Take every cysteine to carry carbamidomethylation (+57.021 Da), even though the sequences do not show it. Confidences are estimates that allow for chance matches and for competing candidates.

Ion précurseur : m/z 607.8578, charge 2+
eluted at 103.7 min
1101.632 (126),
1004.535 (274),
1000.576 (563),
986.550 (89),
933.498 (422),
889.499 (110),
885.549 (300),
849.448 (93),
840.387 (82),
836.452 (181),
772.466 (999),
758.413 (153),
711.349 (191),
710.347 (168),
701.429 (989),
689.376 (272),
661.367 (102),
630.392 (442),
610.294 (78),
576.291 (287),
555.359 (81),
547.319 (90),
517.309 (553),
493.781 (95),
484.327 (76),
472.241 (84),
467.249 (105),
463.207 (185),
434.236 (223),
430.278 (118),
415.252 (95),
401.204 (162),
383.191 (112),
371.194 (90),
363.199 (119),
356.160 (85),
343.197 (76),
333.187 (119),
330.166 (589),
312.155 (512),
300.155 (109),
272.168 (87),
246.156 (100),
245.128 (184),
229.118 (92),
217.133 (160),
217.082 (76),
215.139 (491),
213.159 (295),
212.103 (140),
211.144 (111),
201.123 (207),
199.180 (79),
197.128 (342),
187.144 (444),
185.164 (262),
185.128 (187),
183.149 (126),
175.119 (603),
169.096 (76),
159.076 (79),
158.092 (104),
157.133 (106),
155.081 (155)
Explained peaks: y1+ = 175.119, y2+ = 246.156, y4+ = 430.278, y5+ = 517.309, y6+ = 630.392, y7+ = 701.429, y8+ = 772.466, y9+ = 885.549, y10+ = 1000.576, y11+ = 1101.632, b2+ = 215.139, b3+ = 330.166, y1-NH3+ = 158.092, b2-H2O+ = 197.128, b3-H2O+ = 312.155, a2+ = 187.144, LA-CO internal = 157.133, SA internal = 159.076, LA internal = 185.128, IS internal = 201.123, TD internal = 217.082, DL internal = 229.118, DLA internal = 300.155, AAIS internal = 343.197, DLAA internal = 371.194, TDLA internal = 401.204
Peptide matches:
1. LTDLAAISALAR, 99%
Molecular formula: C53H95N15O17
Monoisotopic mass: 1213.7030 Da
Precursor mass error: -1.6 ppm
Share of listed intensity explained: 60%
Backbone bonds with an ion: 10 of 11
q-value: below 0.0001
Source protein: Cys/Met metabolism PLP-dependent enzyme family protein (SPO0413, Q5LWC9)
Location: 166-177
Precursor neutral mass: 1213.701 Da
Residues whose order the peaks leave open: A9-L10

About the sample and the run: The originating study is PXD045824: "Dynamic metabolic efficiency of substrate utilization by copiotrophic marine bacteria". The study's record names Alteromonas macleodii and Ruegeria pomeroyi DSS-3. Recorded for this sample: strain: DSS-3; material: cells; medium: acetate. The sample was digested using trypsin. These spectra were measured on Orbitrap Fusion.